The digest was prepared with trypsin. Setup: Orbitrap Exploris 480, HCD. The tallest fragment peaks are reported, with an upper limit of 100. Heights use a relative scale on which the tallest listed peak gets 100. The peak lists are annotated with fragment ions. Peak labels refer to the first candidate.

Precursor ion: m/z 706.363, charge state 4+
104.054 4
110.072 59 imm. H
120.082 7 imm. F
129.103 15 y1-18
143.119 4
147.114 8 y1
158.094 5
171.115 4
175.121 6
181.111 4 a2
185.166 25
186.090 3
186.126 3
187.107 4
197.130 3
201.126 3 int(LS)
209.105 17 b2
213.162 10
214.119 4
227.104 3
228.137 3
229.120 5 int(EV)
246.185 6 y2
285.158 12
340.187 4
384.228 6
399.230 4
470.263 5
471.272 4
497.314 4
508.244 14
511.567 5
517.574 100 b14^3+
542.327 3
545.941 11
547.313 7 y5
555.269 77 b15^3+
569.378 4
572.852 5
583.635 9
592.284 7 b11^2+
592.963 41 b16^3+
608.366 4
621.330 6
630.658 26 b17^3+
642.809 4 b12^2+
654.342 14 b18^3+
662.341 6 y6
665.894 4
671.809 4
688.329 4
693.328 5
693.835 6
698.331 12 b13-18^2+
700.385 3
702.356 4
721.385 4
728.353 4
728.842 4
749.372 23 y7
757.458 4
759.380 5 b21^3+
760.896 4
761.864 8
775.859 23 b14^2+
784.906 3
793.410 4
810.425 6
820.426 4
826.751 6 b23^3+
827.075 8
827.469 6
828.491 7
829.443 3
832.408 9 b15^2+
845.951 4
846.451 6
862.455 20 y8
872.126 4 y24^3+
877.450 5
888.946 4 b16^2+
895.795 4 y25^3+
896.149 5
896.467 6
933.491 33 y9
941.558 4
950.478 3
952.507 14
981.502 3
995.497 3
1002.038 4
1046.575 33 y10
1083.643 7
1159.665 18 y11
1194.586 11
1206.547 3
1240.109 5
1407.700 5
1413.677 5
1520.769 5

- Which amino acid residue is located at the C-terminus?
  Lysine, K.

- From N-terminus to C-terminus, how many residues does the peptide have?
  A total of 26 residues.

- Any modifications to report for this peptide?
  No modification to report.

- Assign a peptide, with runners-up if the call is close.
  HAAEFGRAEVDTEHLLLALSDSDVVK [0.90]

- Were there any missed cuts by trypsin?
  1 skipped, after R7.